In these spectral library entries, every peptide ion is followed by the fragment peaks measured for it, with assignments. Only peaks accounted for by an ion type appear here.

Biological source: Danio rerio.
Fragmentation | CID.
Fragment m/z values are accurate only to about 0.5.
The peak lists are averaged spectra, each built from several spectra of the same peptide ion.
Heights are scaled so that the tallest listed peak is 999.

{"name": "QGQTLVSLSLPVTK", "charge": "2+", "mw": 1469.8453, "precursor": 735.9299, "peaks": [[726.80,999,"p-H2O^2"],[444.00,541,"y4"],[844.40,426,"y8"],[943.40,308,"y9"],[644.20,304,"y6"],[845.40,263,"y8+i"],[944.60,198,"y9+i"],[757.40,171,"y7"],[557.20,168,"y5"],[445.00,146,"y4+i"],[1009.40,145,"b10-H2O"],[610.20,130,"b6-NH3"],[809.20,120,"b8-H2O"],[627.20,97,"b6"],[645.20,95,"y6+i"],[1157.60,93,"y11"],[609.20,88,"b6-H2O"],[697.20,87,"b7-NH3"],[914.40,85,"b9"]]}
Estimated confidence: almost certain, 99%

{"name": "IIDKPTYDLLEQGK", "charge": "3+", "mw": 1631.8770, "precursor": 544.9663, "peaks": [[704.20,999,"y12^2"],[461.20,390,"y4"],[574.20,345,"y5"],[539.20,336,"p-H2O^3"],[582.20,219,"y10^2"],[530.20,217,"b9^2"],[586.80,189,"b10^2"],[227.00,185,"b2"],[575.20,173,"y5+i"],[473.60,152,"b8^2"],[760.40,150,"y13^2"],[199.00,149,"a2"],[946.40,148,"b8"],[646.40,122,"y11^2"],[687.40,109,"y6"],[802.40,105,"y7"],[1059.60,99,"b9"],[534.00,89,"y9^2"],[715.80,78,"b12^2"]]}
Estimated confidence: almost certain, 99%

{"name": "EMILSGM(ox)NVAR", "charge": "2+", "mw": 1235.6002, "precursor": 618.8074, "peaks": [[750.40,999,"y7"],[663.40,615,"y6"],[863.60,357,"y8"],[751.40,321,"y7+i"],[609.80,255,"p-H2O^2"],[356.20,246,"b3-H2O"],[664.40,201,"y6+i"],[432.20,164,"y8^2"],[556.40,162,"b5-H2O"],[459.40,155,"y4"],[488.80,150,"y9^2"],[864.40,138,"y8+i"],[374.20,124,"b3"],[973.60,115,"b9-H2O"],[606.40,112,"y5"],[976.60,89,"y9"],[328.20,85,"y3-NH3"],[487.40,66,"b4"],[574.40,62,"b5"],[1062.60,60,"b10"],[557.40,60,"b5-H2O+i"],[733.40,59,"y7-NH3"],[607.40,57,"y5+i"],[732.40,57,"y7-H2O"],[345.40,55,"y3"],[991.40,50,"b9"],[760.40,47,"b7-H2O"],[460.40,46,"y4+i"],[977.60,43,"y9+i"],[778.40,42,"b7"],[1045.60,40,"b10-NH3"]]}
Estimated confidence: almost certain, 99%

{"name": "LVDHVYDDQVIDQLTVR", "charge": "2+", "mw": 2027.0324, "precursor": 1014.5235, "peaks": [[844.60,999,"y7"],[1464.80,704,"y12"],[616.40,604,"y5"],[1186.60,597,"y10"],[957.60,477,"b8"],[842.40,415,"b7"],[564.40,408,"b5"],[727.40,408,"b6"],[731.60,324,"y6"],[617.40,316,"y5+i"],[1071.80,285,"y9"],[1184.60,248,"b10"],[598.40,237,"y5-H2O"],[488.40,233,"y4"],[1564.00,222,"y13"],[845.60,218,"y7+i"],[1412.80,198,"b12"],[1085.40,190,"b9"],[958.40,173,"b8+i"],[565.60,170,"b5+i"],[1072.80,164,"y9+i"]]}
Estimated confidence: almost certain, 99%